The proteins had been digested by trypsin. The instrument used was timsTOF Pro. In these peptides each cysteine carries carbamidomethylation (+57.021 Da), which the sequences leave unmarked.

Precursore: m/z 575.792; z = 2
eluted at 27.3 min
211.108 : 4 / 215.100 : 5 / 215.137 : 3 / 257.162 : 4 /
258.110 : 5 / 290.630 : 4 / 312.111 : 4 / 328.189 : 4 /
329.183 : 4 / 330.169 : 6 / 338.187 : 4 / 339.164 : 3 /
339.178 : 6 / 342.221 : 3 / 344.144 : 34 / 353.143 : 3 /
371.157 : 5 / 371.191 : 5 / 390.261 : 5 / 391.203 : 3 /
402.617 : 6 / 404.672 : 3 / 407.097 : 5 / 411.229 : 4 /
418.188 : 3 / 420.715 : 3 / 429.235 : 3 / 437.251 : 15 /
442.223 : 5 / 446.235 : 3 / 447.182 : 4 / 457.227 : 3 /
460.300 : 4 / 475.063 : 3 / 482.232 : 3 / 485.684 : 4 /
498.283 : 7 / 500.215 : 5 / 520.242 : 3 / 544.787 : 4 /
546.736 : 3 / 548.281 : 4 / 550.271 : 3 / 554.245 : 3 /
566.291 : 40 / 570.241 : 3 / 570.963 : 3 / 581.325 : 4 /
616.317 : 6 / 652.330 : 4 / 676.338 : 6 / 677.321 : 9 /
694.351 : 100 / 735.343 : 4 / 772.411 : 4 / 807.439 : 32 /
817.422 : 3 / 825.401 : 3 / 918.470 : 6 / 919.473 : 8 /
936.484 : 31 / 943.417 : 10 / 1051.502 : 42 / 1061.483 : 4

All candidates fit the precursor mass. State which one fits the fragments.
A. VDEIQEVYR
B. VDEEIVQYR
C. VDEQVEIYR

A
Matched ions (b and y): 10 for A, 6 for B and 6 for C.

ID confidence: very high
Peak labels:
ion	m/z
b2	215.100
internal QE	258.110
y2	338.187
y5-NH3^2	339.164
b3	344.144
internal EIQ	371.191
a4	429.235
y3	437.251
b4	457.227
internal QEVY	520.242
y4-H2O	548.281
y4	566.291
y5-H2O	676.338
y5-NH3	677.321
y5	694.351
y6	807.439
y7-H2O	918.470
y7	936.484
y8	1051.502